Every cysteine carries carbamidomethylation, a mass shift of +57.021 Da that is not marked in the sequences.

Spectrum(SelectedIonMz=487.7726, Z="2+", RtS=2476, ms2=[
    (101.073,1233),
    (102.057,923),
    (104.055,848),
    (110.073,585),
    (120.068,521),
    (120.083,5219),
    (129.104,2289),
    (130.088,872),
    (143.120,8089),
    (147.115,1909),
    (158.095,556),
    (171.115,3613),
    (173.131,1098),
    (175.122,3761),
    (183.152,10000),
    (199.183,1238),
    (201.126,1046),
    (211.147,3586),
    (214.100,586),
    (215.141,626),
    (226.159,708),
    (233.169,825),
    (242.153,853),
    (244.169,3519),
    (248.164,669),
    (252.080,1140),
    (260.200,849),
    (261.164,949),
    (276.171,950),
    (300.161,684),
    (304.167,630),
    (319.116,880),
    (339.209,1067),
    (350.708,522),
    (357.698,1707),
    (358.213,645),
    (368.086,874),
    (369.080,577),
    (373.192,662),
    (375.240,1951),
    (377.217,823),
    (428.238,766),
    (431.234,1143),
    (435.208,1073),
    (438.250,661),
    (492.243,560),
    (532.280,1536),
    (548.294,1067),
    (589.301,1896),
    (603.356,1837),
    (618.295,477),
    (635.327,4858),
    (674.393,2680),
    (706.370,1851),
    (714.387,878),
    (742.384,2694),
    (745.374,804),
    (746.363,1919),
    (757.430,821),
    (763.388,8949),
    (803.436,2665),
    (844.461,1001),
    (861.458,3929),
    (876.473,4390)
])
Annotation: Imm-Q 101.073 | Imm-E 102.057 | Imm-M 104.055 | y1-NH3 158.095 | y1 175.122 | a2 183.152 | b2 211.147 | y2 304.167 | b3 339.209 | y6-H2O++ 373.192 | y3 435.208 | y4 548.294 | y5-NH3 618.295 | y5 635.327 | y6-H2O 745.374 | y6-NH3 746.363 | y6 763.388 | y7 876.473
Hits:
  PLQSLMER selected as M+1 90%
PTMs: none
Molecular formula: C41H72N12O13S
Explained intensity: 39%
Bond coverage: 7 of 7
Residues whose order the peaks leave open: none

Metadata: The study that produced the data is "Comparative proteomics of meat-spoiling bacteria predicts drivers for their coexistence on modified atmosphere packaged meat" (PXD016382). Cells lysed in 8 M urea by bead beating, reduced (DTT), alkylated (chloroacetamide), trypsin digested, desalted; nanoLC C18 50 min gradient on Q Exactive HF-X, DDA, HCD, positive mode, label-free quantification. Conditions of this sample: material: bacterial cells; medium: meat simulation medium; time: exponential growth phase. The protein sample was treated with trypsin for digestion. The peptide ions were fragmented by HCD; the mass spectrometer was Q Exactive HF-X.